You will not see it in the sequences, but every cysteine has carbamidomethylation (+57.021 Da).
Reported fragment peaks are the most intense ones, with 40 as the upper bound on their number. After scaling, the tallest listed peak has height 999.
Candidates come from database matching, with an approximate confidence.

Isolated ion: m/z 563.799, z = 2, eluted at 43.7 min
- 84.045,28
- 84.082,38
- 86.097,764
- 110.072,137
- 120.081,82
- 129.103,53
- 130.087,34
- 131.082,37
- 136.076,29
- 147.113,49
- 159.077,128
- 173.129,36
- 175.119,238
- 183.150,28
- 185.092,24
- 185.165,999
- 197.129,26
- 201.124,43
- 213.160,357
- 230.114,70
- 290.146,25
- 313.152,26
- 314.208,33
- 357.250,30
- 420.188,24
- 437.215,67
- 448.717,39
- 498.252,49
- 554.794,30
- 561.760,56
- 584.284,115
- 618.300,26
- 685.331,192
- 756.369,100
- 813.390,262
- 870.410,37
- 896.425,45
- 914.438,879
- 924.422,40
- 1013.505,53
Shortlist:
1) LVTGATFFDR (99%)
Modifications: none | Elemental formula: C52H79N13O15 | Intensity explained: 88% | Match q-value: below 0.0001 | Protein match: Uncharacterized protein (GPY51_00600, A0A6L9JET8) | Location: 5-14 | Measured neutral mass: 1125.583 Da | Residues whose order the peaks leave open: none
Annotated peaks: imm(L/I) = 86.097 | imm(F) = 120.081 | internal-TG-CO = 131.082 | internal-TG = 159.077 | internal-VT-CO = 173.129 | y1 = 175.119 | a2 = 185.165 | internal-VT = 201.124 | b2 = 213.160 | internal-TGA = 230.114 | y2 = 290.146 | b3 = 314.208 | y3-NH3 = 420.188 | y3 = 437.215 | y8-H2O++ = 448.717 | y9-H2O++ = 498.252 | parent-H2O++ = 554.794 | y4 = 584.284 | y5 = 685.331 | y6 = 756.369 | y7 = 813.390 | y8-H2O = 896.425 | y8 = 914.438 | y9 = 1013.505

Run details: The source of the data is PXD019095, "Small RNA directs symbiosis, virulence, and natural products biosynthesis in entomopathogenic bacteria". Sample species: Photorhabdus laumondii. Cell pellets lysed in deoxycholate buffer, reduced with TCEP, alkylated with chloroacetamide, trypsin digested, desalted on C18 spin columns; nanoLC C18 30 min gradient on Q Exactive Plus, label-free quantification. Protein cleavage by trypsin.